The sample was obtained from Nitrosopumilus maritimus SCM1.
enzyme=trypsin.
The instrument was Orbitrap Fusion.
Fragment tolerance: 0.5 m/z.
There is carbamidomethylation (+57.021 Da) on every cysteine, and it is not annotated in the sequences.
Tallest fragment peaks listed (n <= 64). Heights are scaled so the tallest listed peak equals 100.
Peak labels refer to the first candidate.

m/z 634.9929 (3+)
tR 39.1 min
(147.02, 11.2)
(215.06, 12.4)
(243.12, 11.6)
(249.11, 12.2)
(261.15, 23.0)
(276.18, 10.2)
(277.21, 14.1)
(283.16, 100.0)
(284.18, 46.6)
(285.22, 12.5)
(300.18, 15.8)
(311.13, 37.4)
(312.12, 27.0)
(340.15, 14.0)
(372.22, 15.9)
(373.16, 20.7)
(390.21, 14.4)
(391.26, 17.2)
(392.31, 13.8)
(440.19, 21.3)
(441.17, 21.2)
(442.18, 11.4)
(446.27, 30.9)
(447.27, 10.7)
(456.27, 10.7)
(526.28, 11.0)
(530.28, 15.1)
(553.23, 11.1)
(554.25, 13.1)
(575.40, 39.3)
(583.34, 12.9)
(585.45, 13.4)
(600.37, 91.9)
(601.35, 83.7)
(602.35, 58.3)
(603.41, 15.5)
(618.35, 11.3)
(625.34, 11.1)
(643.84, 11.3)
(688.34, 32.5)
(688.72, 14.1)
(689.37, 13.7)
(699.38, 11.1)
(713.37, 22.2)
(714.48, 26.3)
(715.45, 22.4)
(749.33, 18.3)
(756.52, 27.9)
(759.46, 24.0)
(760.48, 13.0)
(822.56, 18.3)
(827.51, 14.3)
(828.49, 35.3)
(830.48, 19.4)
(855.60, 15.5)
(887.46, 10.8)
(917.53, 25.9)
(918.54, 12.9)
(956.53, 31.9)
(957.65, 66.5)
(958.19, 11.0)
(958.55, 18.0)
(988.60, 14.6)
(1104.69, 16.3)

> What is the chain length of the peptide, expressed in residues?
Length: 19 residues.

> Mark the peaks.
  276.18 y2
  372.22 y3-NH3
  446.27 y4
  447.27 y4 isotope
  575.40 y5
  618.35 b6
  643.84 y13 2+
  688.34 y6
  759.46 y7
  760.48 y7 isotope
  830.48 y8
  887.46 y18 2+
  917.53 y9
  918.54 y9 isotope
  988.60 y10

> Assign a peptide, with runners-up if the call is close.
EGQMATPSLASAALEGITR
Est. probability: 0.99
Other possibilities: n/a